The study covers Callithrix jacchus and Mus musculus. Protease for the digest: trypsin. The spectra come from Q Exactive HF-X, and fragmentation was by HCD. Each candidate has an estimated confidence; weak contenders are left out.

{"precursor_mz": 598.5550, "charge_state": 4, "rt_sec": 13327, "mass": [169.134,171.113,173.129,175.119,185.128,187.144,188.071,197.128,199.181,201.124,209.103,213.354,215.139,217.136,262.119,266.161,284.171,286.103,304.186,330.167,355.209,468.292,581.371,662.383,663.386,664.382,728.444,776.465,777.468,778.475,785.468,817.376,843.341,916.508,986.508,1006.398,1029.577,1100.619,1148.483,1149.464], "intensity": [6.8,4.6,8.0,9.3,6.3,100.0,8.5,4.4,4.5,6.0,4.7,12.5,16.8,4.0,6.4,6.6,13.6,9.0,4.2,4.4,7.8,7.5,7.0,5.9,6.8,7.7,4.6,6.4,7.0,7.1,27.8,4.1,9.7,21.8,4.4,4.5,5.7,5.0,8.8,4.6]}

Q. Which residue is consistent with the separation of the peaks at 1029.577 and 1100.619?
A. The gap amounts to 71.042; the matching residue is alanine (A) at residue mass 71.037.

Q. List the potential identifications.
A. TLDDTKPDGNYAAIMGFILAHK [0.99]

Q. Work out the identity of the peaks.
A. {"y2": 284.171, "y3": 355.209, "y4": 468.292, "y5": 581.371, "y6": 728.444, "y7": 785.468, "y8": 916.508, "y9": 1029.577, "y10": 1100.619, "b2": 215.139, "b3": 330.167, "y2-18": 266.161, "b2-18": 197.128, "a2": 187.144, "internal-AI": 185.128, "internal-AH": 209.103}

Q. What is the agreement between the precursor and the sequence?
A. The calculated value is m/z 598.5558, and the resulting error is -1.3 ppm.

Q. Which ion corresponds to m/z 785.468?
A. What appears at m/z 785.468 is y7, namely the last 7 residues (GFILAHK), charge 1+.